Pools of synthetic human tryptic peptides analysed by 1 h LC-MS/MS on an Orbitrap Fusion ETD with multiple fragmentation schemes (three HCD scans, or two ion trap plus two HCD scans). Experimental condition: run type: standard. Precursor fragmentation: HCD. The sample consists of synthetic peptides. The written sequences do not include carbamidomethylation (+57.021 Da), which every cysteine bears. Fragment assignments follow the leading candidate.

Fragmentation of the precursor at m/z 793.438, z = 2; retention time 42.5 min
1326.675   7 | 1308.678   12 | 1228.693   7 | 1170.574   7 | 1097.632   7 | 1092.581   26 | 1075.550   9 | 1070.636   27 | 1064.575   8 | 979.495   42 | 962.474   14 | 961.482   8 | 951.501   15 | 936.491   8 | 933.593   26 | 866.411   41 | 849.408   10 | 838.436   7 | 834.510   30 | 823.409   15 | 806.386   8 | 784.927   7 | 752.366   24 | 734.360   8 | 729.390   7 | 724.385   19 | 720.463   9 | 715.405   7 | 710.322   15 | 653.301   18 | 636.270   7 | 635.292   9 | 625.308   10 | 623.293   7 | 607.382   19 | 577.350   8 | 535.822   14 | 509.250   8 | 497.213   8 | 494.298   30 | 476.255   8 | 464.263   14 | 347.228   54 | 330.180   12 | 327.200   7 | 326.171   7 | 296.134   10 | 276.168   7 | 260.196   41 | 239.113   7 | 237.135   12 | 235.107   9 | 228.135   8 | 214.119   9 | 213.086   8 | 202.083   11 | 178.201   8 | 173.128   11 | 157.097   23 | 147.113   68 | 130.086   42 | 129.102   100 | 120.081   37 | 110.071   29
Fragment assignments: 110.071 (imm H) | 120.081 (imm F) | 129.102 (a2) | 130.086 (y1-NH3) | 147.113 (y1) | 157.097 (b2) | 202.083 (int(SN)) | 214.119 (int(VN)) | 228.135 (int(NI)) | 235.107 (int(FS)) | 237.135 (int(HV)) | 239.113 (int(TH)) | 260.196 (y2) | 296.134 (int(GTH)) | 327.200 (int(VNI)) | 347.228 (y3) | 464.263 (int(HVNI)) | 494.298 (y4) | 535.822 (y9²⁺) | 607.382 (y5) | 625.308 (a7) | 635.292 (b7-H2O) | 636.270 (b7-NH3) | 653.301 (b7) | 720.463 (y6) | 734.360 (b8-H2O) | 752.366 (b8) | 784.927 (precursor-NH3²⁺) | 834.510 (y7) | 866.411 (b9) | 951.501 (a10) | 961.482 (b10-H2O) | 962.474 (b10-NH3) | 979.495 (b10) | 1070.636 (y9) | 1075.550 (b11-NH3) | 1092.581 (b11) | 1308.678 (b13-H2O) | 1326.675 (b13)
Best match: GVSNGTHVNILFSLK
Reliability: confident, 99%
Formula: C71H116N20O21
Theoretical neutral mass: 1584.8624 Da
Explained intensity: 78%